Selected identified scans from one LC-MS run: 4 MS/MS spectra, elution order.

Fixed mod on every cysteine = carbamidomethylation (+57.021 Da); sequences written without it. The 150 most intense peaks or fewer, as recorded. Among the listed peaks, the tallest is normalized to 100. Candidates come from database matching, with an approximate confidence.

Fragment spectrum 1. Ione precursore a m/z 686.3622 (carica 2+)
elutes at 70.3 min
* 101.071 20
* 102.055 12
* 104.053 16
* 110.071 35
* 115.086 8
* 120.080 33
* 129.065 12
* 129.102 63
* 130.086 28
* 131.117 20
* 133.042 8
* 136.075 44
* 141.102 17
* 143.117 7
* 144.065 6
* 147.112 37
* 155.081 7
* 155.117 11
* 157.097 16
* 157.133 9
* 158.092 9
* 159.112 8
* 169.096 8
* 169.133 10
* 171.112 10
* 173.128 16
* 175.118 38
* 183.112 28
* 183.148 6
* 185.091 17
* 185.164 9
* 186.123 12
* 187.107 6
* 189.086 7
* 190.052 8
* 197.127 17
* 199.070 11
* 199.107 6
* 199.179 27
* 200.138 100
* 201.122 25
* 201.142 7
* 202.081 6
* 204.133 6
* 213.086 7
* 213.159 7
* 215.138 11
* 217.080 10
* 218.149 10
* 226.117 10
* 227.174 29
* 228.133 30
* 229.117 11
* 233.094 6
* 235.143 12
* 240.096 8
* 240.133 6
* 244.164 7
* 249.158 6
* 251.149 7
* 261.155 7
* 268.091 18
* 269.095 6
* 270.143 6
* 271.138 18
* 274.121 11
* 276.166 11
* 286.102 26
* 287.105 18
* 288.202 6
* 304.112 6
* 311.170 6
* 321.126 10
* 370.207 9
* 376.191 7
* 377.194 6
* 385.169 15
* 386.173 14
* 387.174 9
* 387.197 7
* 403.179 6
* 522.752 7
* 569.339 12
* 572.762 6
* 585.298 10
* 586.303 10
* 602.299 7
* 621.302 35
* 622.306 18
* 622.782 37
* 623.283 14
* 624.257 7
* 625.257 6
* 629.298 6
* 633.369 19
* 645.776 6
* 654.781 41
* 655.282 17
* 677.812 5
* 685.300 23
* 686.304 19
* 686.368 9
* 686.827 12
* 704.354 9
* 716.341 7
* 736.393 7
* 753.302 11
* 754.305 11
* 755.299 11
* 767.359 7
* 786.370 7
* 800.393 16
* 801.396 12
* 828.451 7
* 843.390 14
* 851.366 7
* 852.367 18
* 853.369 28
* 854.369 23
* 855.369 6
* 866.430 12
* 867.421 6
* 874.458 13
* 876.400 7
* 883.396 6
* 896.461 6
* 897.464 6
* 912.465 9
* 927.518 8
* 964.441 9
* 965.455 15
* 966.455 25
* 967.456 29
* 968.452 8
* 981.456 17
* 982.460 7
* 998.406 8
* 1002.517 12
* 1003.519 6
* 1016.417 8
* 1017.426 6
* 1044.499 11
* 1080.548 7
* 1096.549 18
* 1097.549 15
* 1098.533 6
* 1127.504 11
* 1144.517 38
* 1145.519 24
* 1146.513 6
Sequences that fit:
- GVNVQGLSAEEIR 0.90
Fragment ions:
y1+: 175.118
y2+: 288.202
y6+: 704.354
y8+: 874.458
y9+: 1002.517
b2+: 157.097
b3+: 271.138
b4+: 370.207
y1-NH3+: 158.092
a2+: 129.102
imm. Q: 101.071
imm. E: 102.055
y9+ M+1: 1003.519

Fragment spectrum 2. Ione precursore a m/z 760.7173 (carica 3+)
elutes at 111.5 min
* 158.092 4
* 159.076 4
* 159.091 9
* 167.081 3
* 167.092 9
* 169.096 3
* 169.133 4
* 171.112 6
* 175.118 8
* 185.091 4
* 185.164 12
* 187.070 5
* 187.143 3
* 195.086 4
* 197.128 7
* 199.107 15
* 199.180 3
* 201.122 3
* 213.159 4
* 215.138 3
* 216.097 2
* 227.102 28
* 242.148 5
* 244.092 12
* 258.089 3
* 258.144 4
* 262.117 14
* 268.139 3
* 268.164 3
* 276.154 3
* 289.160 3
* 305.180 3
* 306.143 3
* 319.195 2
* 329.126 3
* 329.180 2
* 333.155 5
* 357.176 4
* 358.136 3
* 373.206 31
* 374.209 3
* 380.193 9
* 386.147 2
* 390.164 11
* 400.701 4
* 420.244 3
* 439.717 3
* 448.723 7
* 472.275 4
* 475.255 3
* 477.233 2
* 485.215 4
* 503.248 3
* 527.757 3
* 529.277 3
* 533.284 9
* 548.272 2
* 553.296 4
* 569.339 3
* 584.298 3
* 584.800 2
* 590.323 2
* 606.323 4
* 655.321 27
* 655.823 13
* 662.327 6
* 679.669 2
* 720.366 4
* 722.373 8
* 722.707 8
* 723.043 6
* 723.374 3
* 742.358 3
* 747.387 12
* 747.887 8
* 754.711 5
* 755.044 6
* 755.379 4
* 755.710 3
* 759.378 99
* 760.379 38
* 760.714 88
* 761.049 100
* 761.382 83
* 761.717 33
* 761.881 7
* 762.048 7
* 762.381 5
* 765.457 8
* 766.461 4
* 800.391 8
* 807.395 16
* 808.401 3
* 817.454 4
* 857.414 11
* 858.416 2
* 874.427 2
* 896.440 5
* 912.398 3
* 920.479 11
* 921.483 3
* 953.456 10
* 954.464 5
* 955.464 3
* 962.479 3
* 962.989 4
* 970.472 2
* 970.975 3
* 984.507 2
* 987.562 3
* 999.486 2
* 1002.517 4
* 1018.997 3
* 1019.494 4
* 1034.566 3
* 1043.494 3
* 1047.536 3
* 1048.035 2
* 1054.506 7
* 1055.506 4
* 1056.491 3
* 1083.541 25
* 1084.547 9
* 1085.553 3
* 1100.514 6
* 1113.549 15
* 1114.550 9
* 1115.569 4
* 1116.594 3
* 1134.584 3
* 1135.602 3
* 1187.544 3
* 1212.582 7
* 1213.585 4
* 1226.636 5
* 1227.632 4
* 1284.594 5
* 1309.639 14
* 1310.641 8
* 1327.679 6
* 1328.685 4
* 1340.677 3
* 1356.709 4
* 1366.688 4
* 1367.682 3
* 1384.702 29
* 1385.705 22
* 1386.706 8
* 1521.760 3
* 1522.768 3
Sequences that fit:
- DAGLAVRDVSELTGHPEMLGGR 0.99
Fragment ions:
y1+: 175.118
y3+: 289.160
y5+: 533.284
y6+: 662.327
y7++: 380.193
y8+: 896.440
y8++: 448.723
y9+: 953.456
y9++: 477.233
y10+: 1054.506
y10++: 527.757
y11++: 584.298
y18++: 962.479
y20++: 1047.536
y21+++: 722.373
b2+: 187.070
b3+: 244.092
b4+: 357.176
b10+: 984.507
b11+: 1113.549
b12+: 1226.636
b13+: 1327.679
b14+: 1384.702
b15+: 1521.760
b17++: 874.427
y1-NH3+: 158.092
y7-NH3+: 742.358
y8-H2O++: 439.717
b11-H2O++: 548.272
b14-H2O+: 1366.688
a2+: 159.076
a3+: 216.097
a4+: 329.180
a11+: 1085.553
a14+: 1356.709
p-H2O+++: 754.711
p+++: 760.714
int AGL: 242.148
y11++ M+1: 584.800
y21+++ M+1: 722.707
y21+++ M+2: 723.043
y21+++ M+3: 723.374
p-H2O+++ M+1: 755.044
p-H2O+++ M+2: 755.379
p-H2O+++ M+3: 755.710
p+++ M+1: 761.049
p+++ M+2: 761.382
p+++ M+3: 761.717
y9+ M+1: 954.464
y9+ M+2: 955.464
y18++ M+1: 962.989
y20++ M+1: 1048.035
y10+ M+1: 1055.506
b11+ M+1: 1114.550
b12+ M+1: 1227.632
b13+ M+1: 1328.685
b14-H2O+ M+1: 1367.682
b14+ M+1: 1385.705
b14+ M+2: 1386.706
b15+ M+1: 1522.768

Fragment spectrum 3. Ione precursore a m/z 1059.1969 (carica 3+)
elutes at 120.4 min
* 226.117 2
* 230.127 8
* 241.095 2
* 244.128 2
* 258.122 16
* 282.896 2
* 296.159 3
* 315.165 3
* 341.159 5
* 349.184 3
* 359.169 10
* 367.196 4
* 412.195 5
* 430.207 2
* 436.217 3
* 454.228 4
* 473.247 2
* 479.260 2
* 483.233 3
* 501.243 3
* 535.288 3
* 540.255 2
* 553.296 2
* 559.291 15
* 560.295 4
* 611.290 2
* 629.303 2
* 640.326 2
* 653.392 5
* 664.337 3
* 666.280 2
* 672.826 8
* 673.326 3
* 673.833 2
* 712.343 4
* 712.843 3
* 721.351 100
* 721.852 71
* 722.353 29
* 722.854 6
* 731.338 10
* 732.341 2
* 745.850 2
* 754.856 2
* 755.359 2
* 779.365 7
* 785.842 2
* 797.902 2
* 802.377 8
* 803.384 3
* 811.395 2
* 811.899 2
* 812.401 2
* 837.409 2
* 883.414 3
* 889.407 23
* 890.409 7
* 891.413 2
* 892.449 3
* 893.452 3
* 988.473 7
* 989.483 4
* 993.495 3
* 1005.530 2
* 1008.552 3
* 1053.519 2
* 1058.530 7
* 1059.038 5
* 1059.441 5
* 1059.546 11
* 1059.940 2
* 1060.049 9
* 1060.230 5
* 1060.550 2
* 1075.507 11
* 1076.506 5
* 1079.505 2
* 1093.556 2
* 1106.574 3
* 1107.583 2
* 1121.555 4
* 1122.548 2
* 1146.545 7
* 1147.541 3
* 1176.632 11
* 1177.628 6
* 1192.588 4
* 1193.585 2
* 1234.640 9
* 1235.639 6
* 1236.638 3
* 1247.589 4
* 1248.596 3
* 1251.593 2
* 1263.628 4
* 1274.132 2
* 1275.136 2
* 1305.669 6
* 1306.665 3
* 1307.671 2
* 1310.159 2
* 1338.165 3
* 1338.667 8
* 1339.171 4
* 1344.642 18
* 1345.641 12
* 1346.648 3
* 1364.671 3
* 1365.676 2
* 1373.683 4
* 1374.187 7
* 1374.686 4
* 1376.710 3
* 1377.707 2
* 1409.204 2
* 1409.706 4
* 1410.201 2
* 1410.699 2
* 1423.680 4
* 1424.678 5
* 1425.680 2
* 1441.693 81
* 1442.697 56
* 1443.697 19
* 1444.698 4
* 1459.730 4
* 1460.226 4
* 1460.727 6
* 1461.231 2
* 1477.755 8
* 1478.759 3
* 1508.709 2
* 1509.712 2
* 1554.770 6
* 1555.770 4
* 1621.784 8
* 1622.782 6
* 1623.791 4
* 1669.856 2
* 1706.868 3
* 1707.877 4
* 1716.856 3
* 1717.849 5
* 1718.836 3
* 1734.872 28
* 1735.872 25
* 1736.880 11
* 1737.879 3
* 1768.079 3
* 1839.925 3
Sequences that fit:
- WATAAGATLLDEHGNLLPPTASVSAGDNQAAR 0.99
Fragment ions:
y5+: 559.291
y7+: 731.338
y8+: 802.377
y9+: 889.407
y10+: 988.473
y11+: 1075.507
y12+: 1146.545
y13+: 1247.589
y14+: 1344.642
y14++: 672.826
y15+: 1441.693
y15++: 721.351
y16+: 1554.770
y25++: 1274.132
y27++: 1338.165
y28++: 1373.683
y29++: 1409.204
y30++: 1459.730
b2+: 258.122
b3+: 359.169
b4+: 430.207
b5+: 501.243
b7+: 629.303
b15+: 1508.709
b15++: 754.856
b16+: 1621.784
b16++: 811.395
b17+: 1734.872
y15-H2O+: 1423.680
y15-NH3+: 1424.678
y28-H2O++: 1364.671
b3-H2O+: 341.159
b4-H2O+: 412.195
b5-H2O+: 483.233
b6-H2O+: 540.255
b7-H2O+: 611.290
b8-H2O+: 712.343
b15-H2O++: 745.850
b17-H2O+: 1716.856
b17-NH3+: 1717.849
a2+: 230.127
a5+: 473.247
a17+: 1706.868
p-NH3+++: 1053.519
int ATA-H2O: 226.117
int ATA: 244.128
int PPT: 296.159
int ATAA: 315.165
int PPTA: 367.196
int PPTAS: 454.228
int PPTASV: 553.296
y5+ M+1: 560.295
y14++ M+1: 673.326
y14++ M+2: 673.833
y15++ M+1: 721.852
y15++ M+2: 722.353
y15++ M+3: 722.854
y7+ M+1: 732.341
b15++ M+1: 755.359
y8+ M+1: 803.384
b16++ M+1: 811.899
b16++ M+2: 812.401
y9+ M+1: 890.409
y9+ M+2: 891.413
y10+ M+1: 989.483
y11+ M+1: 1076.506
y12+ M+1: 1147.541
y13+ M+1: 1248.596
y27++ M+1: 1338.667
y27++ M+2: 1339.171
y14+ M+1: 1345.641
y14+ M+2: 1346.648
y28++ M+1: 1374.187
y28++ M+2: 1374.686
y29++ M+1: 1409.706
y29++ M+2: 1410.201
y29++ M+3: 1410.699
y15-NH3+ M+1: 1425.680
y15+ M+1: 1442.697
y15+ M+2: 1443.697
y15+ M+3: 1444.698
y30++ M+1: 1460.226
y30++ M+2: 1460.727
y30++ M+3: 1461.231
b15+ M+1: 1509.712
y16+ M+1: 1555.770
b16+ M+1: 1622.782
b16+ M+2: 1623.791
a17+ M+1: 1707.877
b17+ M+1: 1735.872
b17+ M+2: 1736.880
b17+ M+3: 1737.879

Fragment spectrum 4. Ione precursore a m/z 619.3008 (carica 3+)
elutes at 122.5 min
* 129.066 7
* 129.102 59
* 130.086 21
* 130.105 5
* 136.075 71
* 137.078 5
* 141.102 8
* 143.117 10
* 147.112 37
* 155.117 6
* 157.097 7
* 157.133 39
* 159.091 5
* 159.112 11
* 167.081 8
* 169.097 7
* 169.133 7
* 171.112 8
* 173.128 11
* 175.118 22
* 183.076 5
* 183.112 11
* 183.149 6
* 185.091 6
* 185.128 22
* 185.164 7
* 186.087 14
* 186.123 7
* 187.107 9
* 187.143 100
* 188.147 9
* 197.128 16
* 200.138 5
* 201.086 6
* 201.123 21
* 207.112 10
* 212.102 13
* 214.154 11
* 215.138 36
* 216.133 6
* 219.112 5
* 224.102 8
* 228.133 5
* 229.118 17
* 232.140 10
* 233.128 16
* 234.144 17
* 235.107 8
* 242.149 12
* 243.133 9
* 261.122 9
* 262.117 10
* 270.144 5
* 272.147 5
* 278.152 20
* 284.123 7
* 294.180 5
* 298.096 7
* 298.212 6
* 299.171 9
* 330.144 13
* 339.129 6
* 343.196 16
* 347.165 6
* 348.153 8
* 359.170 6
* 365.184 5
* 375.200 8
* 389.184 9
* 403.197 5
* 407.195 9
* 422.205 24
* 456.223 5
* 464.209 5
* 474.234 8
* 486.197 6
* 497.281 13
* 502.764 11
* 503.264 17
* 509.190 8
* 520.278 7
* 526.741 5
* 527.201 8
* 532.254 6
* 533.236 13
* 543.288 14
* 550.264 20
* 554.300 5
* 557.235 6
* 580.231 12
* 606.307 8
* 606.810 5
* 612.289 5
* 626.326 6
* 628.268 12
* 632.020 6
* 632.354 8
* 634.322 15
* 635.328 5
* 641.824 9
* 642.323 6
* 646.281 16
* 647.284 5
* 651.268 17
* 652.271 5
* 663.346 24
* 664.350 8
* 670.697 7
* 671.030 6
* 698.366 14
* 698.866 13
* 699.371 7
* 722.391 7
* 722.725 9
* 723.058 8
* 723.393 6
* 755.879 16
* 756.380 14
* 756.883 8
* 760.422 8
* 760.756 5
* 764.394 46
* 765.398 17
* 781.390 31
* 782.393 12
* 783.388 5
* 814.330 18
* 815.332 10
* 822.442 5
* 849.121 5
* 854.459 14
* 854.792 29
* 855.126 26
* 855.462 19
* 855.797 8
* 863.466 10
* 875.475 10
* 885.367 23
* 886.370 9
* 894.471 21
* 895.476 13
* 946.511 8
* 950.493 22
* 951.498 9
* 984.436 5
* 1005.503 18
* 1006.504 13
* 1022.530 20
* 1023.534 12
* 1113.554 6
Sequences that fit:
- DGPSFAAPYSVTLQGMSK 0.99
Fragment ions:
y1+: 147.112
y2+: 234.144
y3+: 365.184
y4+: 422.205
y5+: 550.264
y6+: 663.346
y7+: 764.394
y8+: 863.466
y9+: 950.493
y10+: 1113.554
b7+: 646.281
y1-H2O+: 129.102
y1-NH3+: 130.086
y2-H2O+: 216.133
y3-NH3+: 348.153
y5-H2O+: 532.254
y5-NH3+: 533.236
b4-H2O+: 339.129
b5-H2O+: 486.197
b6-H2O+: 557.235
b7-H2O+: 628.268
int LQG: 299.171
int TLQ: 343.196
int GPSF: 389.184
int PSFA: 403.197
int PSFAA: 474.234
imm. Y: 136.075
y1-H2O+ M+1: 130.105
imm. Y M+1: 137.078
b7+ M+1: 647.284
y6+ M+1: 664.350
y7+ M+1: 765.398
y9+ M+1: 951.498

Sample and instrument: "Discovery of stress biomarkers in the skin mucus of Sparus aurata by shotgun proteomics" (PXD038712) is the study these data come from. In terms of species, the sample is from Sparus aurata. Sample conditions: material: skin mucus; treatment: hypoxia. Proteins were cut into peptides with trypsin. The experiment used Q Exactive as its mass spectrometer.